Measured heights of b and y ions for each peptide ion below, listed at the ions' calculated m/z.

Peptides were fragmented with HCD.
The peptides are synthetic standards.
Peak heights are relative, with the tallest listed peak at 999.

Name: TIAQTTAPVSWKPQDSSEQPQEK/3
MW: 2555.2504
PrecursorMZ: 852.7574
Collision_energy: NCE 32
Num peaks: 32
147.11 35 y1
215.14 790 b2
276.16 104 y2
286.18 204 b3
404.21 32 y3
414.23 76 b4
501.27 840 y4
515.28 45 b5
616.33 19 b6
629.33 105 y5
636.79 118 y11²⁺
687.37 26 b7
700.84 135 y12²⁺
758.37 39 y6
793.88 43 y13²⁺
837.39 188 y14²⁺
845.40 53 y7
886.93 47 y15²⁺
932.43 211 y8
935.45 924 y16²⁺
970.97 258 y17²⁺
1021.49 240 y18²⁺
1047.46 82 y9
1072.02 316 y19²⁺
1136.05 62 y20²⁺
1171.57 203 y21²⁺
1175.52 27 y10
1272.57 999 y11
1400.67 148 y12
1586.74 36 y13
1673.78 65 y14
1869.90 51 y16

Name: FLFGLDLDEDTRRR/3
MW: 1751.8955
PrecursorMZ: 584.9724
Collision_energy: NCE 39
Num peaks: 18
175.12 999 y1
244.16 13 y3²⁺
261.16 489 b2
294.69 360 y4²⁺
331.22 58 y2
352.20 107 y5²⁺
416.72 429 y6²⁺
474.24 51 y7²⁺
487.32 9 y3
530.78 385 y8²⁺
588.29 130 y9²⁺
588.37 46 y4
644.83 74 y10²⁺
673.34 386 y11²⁺
703.40 11 y5
711.85 11 b12²⁺
746.88 429 y12²⁺
803.42 36 y13²⁺

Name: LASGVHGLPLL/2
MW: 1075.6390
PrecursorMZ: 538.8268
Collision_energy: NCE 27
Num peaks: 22
132.10 431 y1
185.13 251 b2
245.19 84 y2
272.16 24 b3
342.24 544 y3
368.21 123 b8²⁺
416.74 555 b9²⁺
428.25 12 b5
446.77 19 y9²⁺
455.32 9 y4
473.28 152 b10²⁺
482.28 19 y10²⁺
565.31 52 b6
622.33 120 b7
649.40 28 y6
735.41 999 b8
748.47 15 y7
805.49 52 y8
832.47 170 b9
892.53 401 y9
945.55 639 b10
963.56 122 y10

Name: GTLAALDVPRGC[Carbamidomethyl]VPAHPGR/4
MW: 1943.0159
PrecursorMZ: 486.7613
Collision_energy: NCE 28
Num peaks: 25
159.08 125 b2
165.10 16 y3²⁺
175.12 26 y1
233.63 38 y4²⁺
272.16 69 b3
317.67 200 y6²⁺
329.19 163 y3
343.20 68 b4
401.88 29 y11³⁺
434.90 169 y12³⁺
466.25 55 y4
473.24 217 y13³⁺
510.94 522 y14³⁺
534.62 999 y15³⁺
537.29 36 y5
539.28 7 b16³⁺
558.29 771 y16³⁺
595.99 115 y17³⁺
602.31 275 y11²⁺
634.34 220 y6
651.85 150 y12²⁺
709.36 515 y13²⁺
765.90 238 y14²⁺
801.42 208 y15²⁺
836.94 70 y16²⁺

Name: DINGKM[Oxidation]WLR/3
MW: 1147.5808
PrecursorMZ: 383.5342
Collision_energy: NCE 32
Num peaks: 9
175.12 999 y1
229.12 311 b2
288.20 285 y2
375.21 114 y5²⁺
403.72 203 y6²⁺
460.74 140 y7²⁺
474.28 439 y3
517.28 74 y8²⁺
621.32 340 y4

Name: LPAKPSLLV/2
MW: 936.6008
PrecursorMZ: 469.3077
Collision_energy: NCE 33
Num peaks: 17
118.09 355 y1
211.14 144 b2
231.17 325 y2
282.18 53 b3
297.68 107 b6²⁺
354.23 317 b7²⁺
410.28 156 b4
410.77 23 b8²⁺
412.77 611 y8²⁺
507.33 9 b5
528.34 298 y5
594.36 479 b6
656.43 125 y6
707.45 999 b7
727.47 261 y7
820.53 186 b8
824.52 306 y8

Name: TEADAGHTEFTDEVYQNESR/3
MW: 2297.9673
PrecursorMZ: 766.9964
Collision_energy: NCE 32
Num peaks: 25
175.12 219 y1
231.10 530 b2
262.15 273 y2
302.13 77 b3
391.19 109 y3
398.68 76 y6²⁺
417.16 67 b4
488.20 53 b5
505.24 396 y4
633.30 416 y5
638.26 114 b12²⁺
682.28 133 b7
796.36 999 y6
895.43 269 y7
906.40 67 y15²⁺
912.37 127 b9
1024.47 138 y8
1034.95 106 y18²⁺
1059.44 70 b10
1139.50 135 y9
1240.54 102 y10
1275.51 105 b12
1387.61 77 y11
1404.56 196 b13
1516.66 79 y12

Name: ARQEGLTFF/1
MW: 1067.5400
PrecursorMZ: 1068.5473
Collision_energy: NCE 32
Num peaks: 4
228.15 317 b2
356.20 157 b3
485.25 999 b4
903.47 445 b8

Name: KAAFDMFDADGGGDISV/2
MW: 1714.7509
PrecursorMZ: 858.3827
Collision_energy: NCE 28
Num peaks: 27
118.09 120 y1
200.14 64 b2
205.12 999 y2
271.18 90 b3
318.20 143 y3
418.24 195 b4
463.71 38 b8²⁺
533.27 194 b5
556.74 52 b10²⁺
585.25 125 b11²⁺
604.29 67 y7
613.76 64 b12²⁺
642.27 54 b13²⁺
664.31 231 b6
699.79 858 b14²⁺
719.32 49 y8
756.33 89 b15²⁺
799.84 411 b16²⁺
811.38 415 b7
926.41 279 b8
997.44 309 b9
1112.47 410 b10
1169.49 106 b11
1226.51 100 b12
1283.54 102 b13
1398.56 697 b14
1511.65 75 b15